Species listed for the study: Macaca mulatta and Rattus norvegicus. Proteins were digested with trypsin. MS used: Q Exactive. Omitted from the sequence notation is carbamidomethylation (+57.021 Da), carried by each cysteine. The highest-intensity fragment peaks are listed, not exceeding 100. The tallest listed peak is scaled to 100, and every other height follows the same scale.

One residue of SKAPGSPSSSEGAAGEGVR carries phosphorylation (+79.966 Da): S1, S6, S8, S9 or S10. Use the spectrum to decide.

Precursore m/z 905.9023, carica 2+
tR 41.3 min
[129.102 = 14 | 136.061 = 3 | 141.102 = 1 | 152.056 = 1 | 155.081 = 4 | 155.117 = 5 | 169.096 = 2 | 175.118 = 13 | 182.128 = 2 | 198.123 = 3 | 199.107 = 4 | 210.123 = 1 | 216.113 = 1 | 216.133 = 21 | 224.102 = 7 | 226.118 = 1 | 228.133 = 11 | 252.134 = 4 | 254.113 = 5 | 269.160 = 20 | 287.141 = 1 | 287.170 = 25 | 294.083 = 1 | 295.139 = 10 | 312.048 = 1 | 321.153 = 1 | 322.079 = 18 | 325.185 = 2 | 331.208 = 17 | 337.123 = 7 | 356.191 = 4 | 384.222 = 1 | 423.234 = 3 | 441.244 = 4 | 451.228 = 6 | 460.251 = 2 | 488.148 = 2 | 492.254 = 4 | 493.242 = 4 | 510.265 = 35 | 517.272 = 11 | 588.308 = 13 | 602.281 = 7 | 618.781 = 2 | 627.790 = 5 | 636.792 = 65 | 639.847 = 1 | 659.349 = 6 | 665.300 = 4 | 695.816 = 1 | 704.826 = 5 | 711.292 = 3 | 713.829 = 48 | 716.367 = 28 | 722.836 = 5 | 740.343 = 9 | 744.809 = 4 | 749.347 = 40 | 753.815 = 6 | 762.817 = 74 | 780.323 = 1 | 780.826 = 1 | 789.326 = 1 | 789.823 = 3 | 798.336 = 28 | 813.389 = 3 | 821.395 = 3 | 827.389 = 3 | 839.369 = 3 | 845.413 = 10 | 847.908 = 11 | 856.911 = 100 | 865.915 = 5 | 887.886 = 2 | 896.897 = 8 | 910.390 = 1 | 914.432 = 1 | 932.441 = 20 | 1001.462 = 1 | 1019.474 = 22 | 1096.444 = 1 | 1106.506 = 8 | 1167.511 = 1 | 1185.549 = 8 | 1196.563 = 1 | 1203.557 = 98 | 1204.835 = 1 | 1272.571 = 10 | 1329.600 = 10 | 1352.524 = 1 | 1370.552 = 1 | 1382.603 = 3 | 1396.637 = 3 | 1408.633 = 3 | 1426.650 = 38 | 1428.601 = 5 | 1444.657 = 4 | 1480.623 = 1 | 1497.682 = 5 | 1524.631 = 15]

S6 is the modified position, so the peptide reads SKAPGS[+79.9663]PSSSEGAAGEGVR. What is seen for y_13²⁺ at 602.281, y_12 at 1106.506 and y_13 at 1203.557 fits S6 and does not fit S8. The ions y_11 at 1019.474, y_12 at 1106.506 and y_13 at 1203.557 fit S6 and not S9. S6, not S10, is consistent with y_10 at 932.441, y_11 at 1019.474 and y_13 at 1203.557.

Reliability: almost certain, 99%
Peak labels:
141.102	int AP-CO
155.081	int PG
169.096	int AP
175.118	y_1
198.123	b_2-H2O
199.107	b_2-NH3
216.133	b_2
226.118	int APG
269.160	b_3-H2O
287.170	b_3
322.079	int PGS[+79.9663]
331.208	y_3
384.222	b_4
423.234	b_5-H2O
441.244	b_5
460.251	y_4
510.265	b_6-H3PO4
517.272	y_5
588.308	y_6
602.281	y_13²⁺
636.792	y_14-H3PO4²⁺
659.349	y_7
665.300	y_15-H3PO4²⁺
713.829	y_16-H3PO4²⁺
716.367	y_8
749.347	y_17-H3PO4²⁺
753.815	y_16-H2O²⁺
762.817	y_16²⁺
789.326	y_17-H2O²⁺
789.823	y_17-NH3²⁺
798.336	y_17²⁺
813.389	y_18-H3PO4²⁺
845.413	y_9
856.911	parent-H3PO4²⁺
896.897	parent-H2O²⁺
914.432	y_10-H2O
932.441	y_10
1001.462	y_11-H2O
1019.474	y_11
1106.506	y_12
1185.549	y_13-H2O
1203.557	y_13
1272.571	y_14-H3PO4
1329.600	y_15-H3PO4
1370.552	y_14
1382.603	b_16-H3PO4
1426.650	y_16-H3PO4
1497.682	y_17-H3PO4
1524.631	y_16